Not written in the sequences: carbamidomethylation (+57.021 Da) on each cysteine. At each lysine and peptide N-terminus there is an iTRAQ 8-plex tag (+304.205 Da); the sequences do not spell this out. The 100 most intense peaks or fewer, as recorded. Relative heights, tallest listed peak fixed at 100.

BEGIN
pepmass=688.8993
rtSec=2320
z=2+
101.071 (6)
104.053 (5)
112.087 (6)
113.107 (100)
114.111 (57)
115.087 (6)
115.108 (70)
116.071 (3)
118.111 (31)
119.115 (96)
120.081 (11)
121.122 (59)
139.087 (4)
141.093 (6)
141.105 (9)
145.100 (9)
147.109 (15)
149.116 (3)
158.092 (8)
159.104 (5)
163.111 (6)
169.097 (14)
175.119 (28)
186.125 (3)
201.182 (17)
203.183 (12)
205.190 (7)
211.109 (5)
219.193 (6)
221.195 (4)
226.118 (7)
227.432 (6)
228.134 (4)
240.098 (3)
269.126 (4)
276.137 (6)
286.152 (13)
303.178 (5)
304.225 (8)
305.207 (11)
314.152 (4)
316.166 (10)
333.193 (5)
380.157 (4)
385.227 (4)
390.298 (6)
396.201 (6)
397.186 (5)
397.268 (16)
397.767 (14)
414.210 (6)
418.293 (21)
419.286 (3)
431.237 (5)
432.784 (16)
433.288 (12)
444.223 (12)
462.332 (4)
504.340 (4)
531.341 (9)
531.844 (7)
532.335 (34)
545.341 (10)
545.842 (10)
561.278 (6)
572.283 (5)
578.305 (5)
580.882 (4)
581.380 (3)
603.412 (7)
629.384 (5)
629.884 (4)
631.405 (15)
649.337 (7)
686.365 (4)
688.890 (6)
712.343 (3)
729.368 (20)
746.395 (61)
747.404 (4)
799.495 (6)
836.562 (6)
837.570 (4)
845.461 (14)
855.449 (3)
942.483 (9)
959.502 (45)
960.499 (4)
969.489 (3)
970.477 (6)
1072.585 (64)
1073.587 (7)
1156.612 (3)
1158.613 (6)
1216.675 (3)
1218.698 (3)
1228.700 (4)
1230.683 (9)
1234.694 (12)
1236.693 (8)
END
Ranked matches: {"INVPAFQQR": "near certain, 99%"}
Mass error: -2.8 ppm
Share of listed intensity explained: 61%
Backbone bonds with an ion: 8 of 8
Precursor neutral mass: 1375.784 Da
Residues the ladder does not order: none
Annotation:
- Q immonium, 101.07
- R-NH3 immonium, 112.09
- tag reporter, 113.11
- tag reporter, 114.11
- tag reporter, 115.11
- tag reporter, 118.11
- tag reporter, 119.12
- tag reporter, 121.12
- y1-NH3, 158.09
- y1, 175.12
- y2-NH3, 286.15
- y2, 303.18
- int(PAF), 316.17
- a1, 390.30
- y3-NH3, 414.21
- b1, 418.29
- y3, 431.24
- int(PAFQ), 444.22
- a2, 504.34
- b2, 532.34
- y4-NH3, 561.28
- int(PAFQQ), 572.28
- y4, 578.31
- a3, 603.41
- b3, 631.41
- y5, 649.34
- y6-NH3, 729.37
- y6, 746.40
- y6 isotope, 747.40
- b5, 799.50
- y7, 845.46
- y8-NH3, 942.48
- y8, 959.50
- y8 isotope, 960.50

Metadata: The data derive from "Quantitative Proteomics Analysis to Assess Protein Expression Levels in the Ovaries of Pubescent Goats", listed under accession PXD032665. The sample was taken from Capra hircus. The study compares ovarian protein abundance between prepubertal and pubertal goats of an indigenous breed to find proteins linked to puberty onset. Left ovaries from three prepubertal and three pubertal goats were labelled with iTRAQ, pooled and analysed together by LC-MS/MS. The sample: strain: Anhui white goat; material: ovary; itraq mix: prepubertal and pubertal ovaries. The digest was prepared with trypsin. MS used: Q Exactive HF.